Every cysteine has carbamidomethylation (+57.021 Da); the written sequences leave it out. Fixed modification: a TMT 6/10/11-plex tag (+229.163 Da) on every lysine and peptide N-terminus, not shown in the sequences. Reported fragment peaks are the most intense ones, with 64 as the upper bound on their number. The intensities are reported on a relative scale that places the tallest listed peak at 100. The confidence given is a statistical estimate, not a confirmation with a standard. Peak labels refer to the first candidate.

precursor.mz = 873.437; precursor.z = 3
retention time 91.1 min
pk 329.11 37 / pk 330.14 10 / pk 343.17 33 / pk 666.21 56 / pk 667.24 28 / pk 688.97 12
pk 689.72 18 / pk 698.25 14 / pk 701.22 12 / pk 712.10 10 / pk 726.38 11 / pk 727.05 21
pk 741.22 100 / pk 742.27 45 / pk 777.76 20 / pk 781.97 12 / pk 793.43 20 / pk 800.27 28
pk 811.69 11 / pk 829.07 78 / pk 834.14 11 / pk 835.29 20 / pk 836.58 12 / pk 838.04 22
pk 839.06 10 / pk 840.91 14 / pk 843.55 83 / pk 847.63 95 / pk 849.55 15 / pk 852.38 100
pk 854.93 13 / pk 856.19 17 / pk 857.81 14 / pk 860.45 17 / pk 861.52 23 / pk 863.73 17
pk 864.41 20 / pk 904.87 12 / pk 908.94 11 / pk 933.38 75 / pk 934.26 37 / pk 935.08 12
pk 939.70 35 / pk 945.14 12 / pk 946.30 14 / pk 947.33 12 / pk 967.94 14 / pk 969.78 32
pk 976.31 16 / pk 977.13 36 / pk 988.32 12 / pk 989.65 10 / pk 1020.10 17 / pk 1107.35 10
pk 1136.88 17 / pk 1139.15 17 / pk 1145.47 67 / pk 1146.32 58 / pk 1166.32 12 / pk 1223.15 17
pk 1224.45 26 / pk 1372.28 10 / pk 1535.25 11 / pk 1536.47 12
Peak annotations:
329.11: y3
343.17: b1
666.21: b4
667.24: b4 isotope
698.25: b11 2+
727.05: b12 2+
741.22: y7
742.27: y7 isotope
800.27: b13 2+
843.55: y15 2+
857.81: b14 2+
933.38: b7
934.26: b7 isotope
939.70: b15 2+
967.94: y18-H2O 2+
977.13: y18 2+
988.32: b16 2+
1145.47: b9 or b19 2+
1166.32: y10
Proposed sequence: LPPEPGLPDSYGFDYPTDVGPR - 0.90
Elemental formula: C118[13C]4H177N26[15N]O37
Monoisotopic mass: 2617.2903 Da
Share of listed intensity explained: 44%
Bond coverage: 10 of 21
Measured neutral mass: 2617.289 Da

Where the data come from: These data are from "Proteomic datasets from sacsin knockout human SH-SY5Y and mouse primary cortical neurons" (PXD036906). Species of origin: Mus musculus. Cleavage enzyme: trypsin. Peptide fragmentation: CID. Fragment masses are of low resolution, good to about 0.5 m/z.